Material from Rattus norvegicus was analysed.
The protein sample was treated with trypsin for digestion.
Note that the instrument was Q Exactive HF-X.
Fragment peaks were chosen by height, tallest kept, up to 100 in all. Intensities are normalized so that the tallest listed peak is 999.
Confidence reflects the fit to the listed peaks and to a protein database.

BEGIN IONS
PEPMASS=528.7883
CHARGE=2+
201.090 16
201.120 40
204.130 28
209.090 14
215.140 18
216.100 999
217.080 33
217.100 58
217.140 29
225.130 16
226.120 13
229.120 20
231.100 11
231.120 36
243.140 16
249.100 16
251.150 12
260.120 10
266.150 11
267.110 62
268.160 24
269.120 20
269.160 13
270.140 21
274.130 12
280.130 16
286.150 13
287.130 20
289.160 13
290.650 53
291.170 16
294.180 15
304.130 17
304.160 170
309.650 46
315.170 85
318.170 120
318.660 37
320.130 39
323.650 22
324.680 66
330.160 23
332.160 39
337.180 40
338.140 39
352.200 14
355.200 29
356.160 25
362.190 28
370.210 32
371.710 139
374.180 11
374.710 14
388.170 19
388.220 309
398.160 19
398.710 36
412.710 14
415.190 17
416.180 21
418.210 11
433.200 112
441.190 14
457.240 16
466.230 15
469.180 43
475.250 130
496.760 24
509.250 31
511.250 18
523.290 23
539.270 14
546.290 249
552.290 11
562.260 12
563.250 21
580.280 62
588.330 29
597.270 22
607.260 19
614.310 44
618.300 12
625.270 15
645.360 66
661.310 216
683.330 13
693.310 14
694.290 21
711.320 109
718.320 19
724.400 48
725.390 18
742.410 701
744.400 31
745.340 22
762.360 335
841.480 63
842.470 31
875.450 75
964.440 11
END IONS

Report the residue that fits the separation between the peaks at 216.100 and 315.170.
The residue matching the gap of 99.070 is valine (V), residue mass 99.068.

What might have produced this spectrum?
{"SQVPGLSPSGK": "confident, 99%"}

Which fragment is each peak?
b2 = 216.100; y8 = 742.410; y4 = 388.220; y8++ = 371.710; y5 = 475.250; b3 = 315.170; y7 = 645.360; y9 = 841.480; y8-H2O = 724.400; y4-H2O = 370.210; PGLS internal = 355.200; y6 = 588.330; y5-H2O++ = 229.120; y8-NH3 = 725.390; y3 = 291.170; y5-H2O = 457.240

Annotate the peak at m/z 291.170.
That's y3 at m/z 291.170, in other words the last 3 residues (SGK), charge 1+.